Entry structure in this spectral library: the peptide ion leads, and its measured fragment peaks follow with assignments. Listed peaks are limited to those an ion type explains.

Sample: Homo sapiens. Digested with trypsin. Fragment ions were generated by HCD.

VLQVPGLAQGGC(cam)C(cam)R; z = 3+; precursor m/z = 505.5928
101.071: 35 (immonium Q)
155.082: 16 (internal-PG)
172.108: 5 (internal-AQ-CO)
175.119: 18 (y1)
185.165: 28 (a2)
200.103: 8 (internal-AQ)
213.160: 17 (b2)
242.151: 5 (internal-LQ)
268.165: 8 (internal-PGL)
335.150: 5 (y2)
339.203: 7 (internal-PGLA)
341.218: 42 (b3)
440.286: 7 (b4)
467.262: 6 (internal-PGLAQ)
495.181: 5 (y3)
538.243: 5 (y10(2+))
552.202: 22 (y4)
594.362: 10 (b6)
609.223: 100 (y5)
707.447: 16 (b7)
720.256: 26 (y6-NH3)
737.283: 39 (y6)
808.319: 25 (y7)
978.424: 5 (y9)
1075.476: 8 (y10)
Reliability: 99%

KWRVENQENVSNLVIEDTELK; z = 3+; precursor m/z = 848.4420
185.165: 11 (internal-LV-CO)
186.124: 13 (internal-NV-CO)
187.106: 6 (internal-VS)
202.082: 14 (internal-SN)
213.160: 8 (internal-LV)
214.117: 6 (internal-NV)
226.082: 10 (internal-EN-H2O)
243.107: 7 (internal-NQ)
244.091: 8 (internal-EN)
260.197: 25 (y2)
315.165: 14 (internal-SNL)
327.201: 7 (internal-NLV)
346.122: 6 (internal-EDT)
372.148: 7 (internal-ENQ)
389.239: 6 (y3)
414.235: 10 (internal-VSNL)
475.164: 7 (internal-EDTE)
490.288: 28 (y4)
535.771: 9 (b8(2+))
584.281: 14 (b9-NH3(2+))
592.793: 29 (b9(2+))
605.314: 28 (y5)
633.816: 9 (b10-NH3(2+))
642.328: 16 (b10(2+))
685.839: 7 (b11(2+))
686.337: 8 (b11(2+) M+1)
699.395: 14 (b5)
734.356: 59 (y6)
742.866: 15 (b12(2+))
790.898: 8 (b13-NH3(2+))
799.409: 15 (b13(2+))
813.435: 13 (b6)
941.499: 11 (b7)
946.510: 100 (y8)
1059.595: 27 (y9)
1070.541: 20 (b8)
1173.638: 29 (y10)
1184.579: 19 (b9)
1243.643: 8 (y11-NH3)
1255.653: 11 (a10)
1260.667: 62 (y11)
1283.644: 13 (b10)
Reliability: 99%

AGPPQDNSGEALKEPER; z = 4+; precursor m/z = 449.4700
129.066: 20 (b2)
175.119: 31 (y1)
198.124: 14 (a3)
226.119: 91 (b3)
258.109: 13 (internal-GEA)
274.103: 9 (internal-SGE)
323.171: 45 (b4)
329.680: 24 (y5(2+))
345.140: 9 (internal-SGEA)
386.224: 11 (y6(2+))
401.214: 100 (y3)
421.741: 62 (y7(2+))
438.200: 23 (internal-PPQD)
451.228: 12 (b5)
477.258: 13 (y8-H2O(2+))
486.261: 19 (y8(2+))
512.246: 18 (y4-H2O)
514.773: 44 (y9(2+))
530.257: 78 (y4)
552.243: 9 (internal-PPQDN)
558.288: 45 (y10(2+))
606.798: 11 (y11-NH3(2+))
615.310: 12 (y11(2+))
615.810: 15 (y11(2+) M+1)
658.352: 82 (y5)
664.310: 16 (y12-NH3(2+))
672.819: 14 (y12(2+))
771.434: 28 (y6)
785.381: 9 (y14(2+))
842.477: 24 (y7)
Reliability: 99%